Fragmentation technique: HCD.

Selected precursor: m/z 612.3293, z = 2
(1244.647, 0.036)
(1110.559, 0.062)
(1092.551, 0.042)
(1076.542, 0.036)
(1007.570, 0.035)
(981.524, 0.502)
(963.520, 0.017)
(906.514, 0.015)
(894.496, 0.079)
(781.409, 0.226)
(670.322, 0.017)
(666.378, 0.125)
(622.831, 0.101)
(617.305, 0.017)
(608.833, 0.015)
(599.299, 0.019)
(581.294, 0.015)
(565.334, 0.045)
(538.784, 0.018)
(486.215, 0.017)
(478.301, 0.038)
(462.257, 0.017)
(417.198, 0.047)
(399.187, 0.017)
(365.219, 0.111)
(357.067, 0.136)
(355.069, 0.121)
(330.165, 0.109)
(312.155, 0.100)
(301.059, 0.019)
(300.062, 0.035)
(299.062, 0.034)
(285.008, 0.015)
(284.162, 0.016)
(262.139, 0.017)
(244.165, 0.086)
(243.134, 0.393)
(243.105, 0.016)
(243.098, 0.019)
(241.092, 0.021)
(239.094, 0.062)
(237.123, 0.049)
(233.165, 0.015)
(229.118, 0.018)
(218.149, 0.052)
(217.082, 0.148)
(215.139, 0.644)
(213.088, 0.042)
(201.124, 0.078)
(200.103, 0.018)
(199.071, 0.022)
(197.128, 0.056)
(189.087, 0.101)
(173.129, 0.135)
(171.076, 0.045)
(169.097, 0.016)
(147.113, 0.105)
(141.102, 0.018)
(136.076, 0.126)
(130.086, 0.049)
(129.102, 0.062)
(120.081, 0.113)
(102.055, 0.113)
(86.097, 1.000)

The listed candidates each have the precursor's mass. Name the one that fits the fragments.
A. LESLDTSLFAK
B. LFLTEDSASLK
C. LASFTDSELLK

Choose A, LESLDTSLFAK. Matched b and y ions: 12 for A, 2 for B and 2 for C.

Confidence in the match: almost certain
Annotated peaks:
- L/I immonium, 86.097
- E immonium, 102.055
- F immonium, 120.081
- y1-H2O, 129.102
- y1-NH3, 130.086
- y1, 147.113
- internal-TS-H2O, 171.076
- internal-TS, 189.087
- internal-ES-H2O, 199.071
- y2-NH3, 201.124
- a2, 215.139
- internal-ES, 217.082
- y2, 218.149
- internal-LD, 229.118
- b2, 243.134
- b3-H2O, 312.155
- b3, 330.165
- y3, 365.219
- internal-SLDT, 417.198
- y4, 478.301
- y5, 565.334
- y6, 666.378
- y7, 781.409
- y8, 894.496
- y9-H2O, 963.520
- y9, 981.524
- y10-H2O, 1092.551
- y10, 1110.559